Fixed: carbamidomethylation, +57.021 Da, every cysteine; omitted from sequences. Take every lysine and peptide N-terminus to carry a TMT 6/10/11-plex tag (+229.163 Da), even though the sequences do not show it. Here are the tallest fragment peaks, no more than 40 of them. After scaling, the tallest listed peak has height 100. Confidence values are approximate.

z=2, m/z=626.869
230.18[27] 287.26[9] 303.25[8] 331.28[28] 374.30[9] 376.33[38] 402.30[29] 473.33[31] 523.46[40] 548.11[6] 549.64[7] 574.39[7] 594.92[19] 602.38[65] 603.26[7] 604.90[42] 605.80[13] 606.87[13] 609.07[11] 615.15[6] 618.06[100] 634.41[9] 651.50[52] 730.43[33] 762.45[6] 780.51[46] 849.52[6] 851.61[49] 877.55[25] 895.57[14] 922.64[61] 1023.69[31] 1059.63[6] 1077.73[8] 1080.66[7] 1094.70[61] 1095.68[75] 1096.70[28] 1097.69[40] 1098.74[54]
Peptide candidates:
1. TAAEQFK, high
PTMs: only the fixed ones | Bonds covered: 6 of 6 | From protein: Spindle and kinetochore-associated protein 2 (SKA2, Q8WVK7) | Protein's organism: Homo sapiens | Residues the ladder does not order: none
Matched peaks: 376.33 is y1+; 523.46 is y2+; 651.50 is y3+; 780.51 is y4+; 851.61 is y5+; 922.64 is y6+; 331.28 is b1+; 402.30 is b2+; 473.33 is b3+; 602.38 is b4+; 730.43 is b5+; 877.55 is b6+; 634.41 is y3-NH3+; 762.45 is y4-H2O+; 303.25 is a1+; 374.30 is a2+; 574.39 is a4+; 849.52 is a6+; 618.06 is prec-H2O++; 603.26 is b4+ M+1

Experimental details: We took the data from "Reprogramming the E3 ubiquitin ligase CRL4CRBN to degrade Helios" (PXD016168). Source organism: Homo sapiens. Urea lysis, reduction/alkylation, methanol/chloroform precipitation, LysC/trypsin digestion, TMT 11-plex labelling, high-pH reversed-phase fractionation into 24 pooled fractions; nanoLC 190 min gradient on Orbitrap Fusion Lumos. Experimental condition: run type: fraction series; strain: Jurkat; material: cells; health: T-cell acute lymphoblastic leukemia cell line; time: 4 hours; tmt channels: vehicle (DMSO) x3, ALV1 1 µM, ALV2 1 µM; fraction: 18. The protein sample was treated with trypsin for digestion. Run on Orbitrap Fusion Lumos, fragmented with CID. Fragment tolerance: 0.5 m/z.